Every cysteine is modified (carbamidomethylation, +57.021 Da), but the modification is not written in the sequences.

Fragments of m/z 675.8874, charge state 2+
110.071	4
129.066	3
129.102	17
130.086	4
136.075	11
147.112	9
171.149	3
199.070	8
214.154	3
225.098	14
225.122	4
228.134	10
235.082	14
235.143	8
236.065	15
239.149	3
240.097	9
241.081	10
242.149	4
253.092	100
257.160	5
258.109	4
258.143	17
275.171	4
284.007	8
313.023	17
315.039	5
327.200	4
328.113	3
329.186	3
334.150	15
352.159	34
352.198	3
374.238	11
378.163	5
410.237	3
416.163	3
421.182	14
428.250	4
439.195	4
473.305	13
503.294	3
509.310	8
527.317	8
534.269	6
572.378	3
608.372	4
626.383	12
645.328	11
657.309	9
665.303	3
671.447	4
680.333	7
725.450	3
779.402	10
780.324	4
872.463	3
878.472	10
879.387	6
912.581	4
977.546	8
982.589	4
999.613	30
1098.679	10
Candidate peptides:
#1 DHVSIQVVVVQK [99%]
PTMs: none; Theoretical neutral mass: 1349.7667 Da; Precursor error: -4.8 ppm; Share of listed intensity explained: 66%; Species: Homo sapiens; Order not fixed by the main ion series: D1-H2, I5-Q6
What each peak is: 147.112 y1 +K, 275.171 y2 +Q, 374.238 y3 +V, 473.305 y4 +V, 572.378 y5 +V, 671.447 y6 +V, 912.581 y8 +IQ, 999.613 y9 +S, 1098.679 y10 +V, 253.092 b2 +DH, 352.159 b3 +V, 439.195 b4 +S, 680.333 b6 +IQ, 779.402 b7 +V, 878.472 b8 +V, 977.546 b9 +V, 129.102 y1-H2O, 130.086 y1-NH3, 257.160 y2-H2O, 258.143 y2-NH3, 982.589 y9-NH3, 235.082 b2-H2O, 334.150 b3-H2O, 421.182 b4-H2O, 534.269 b5-H2O, 225.098 a2, 214.154 int. IQ-CO, 228.134 int. QV, 242.149 int. IQ, 327.200 int. QVV, 428.250 int. VSIQ, 110.071 H immonium

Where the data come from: Sample source (organism): Homo sapiens. Spectra were acquired by HCD fragmentation.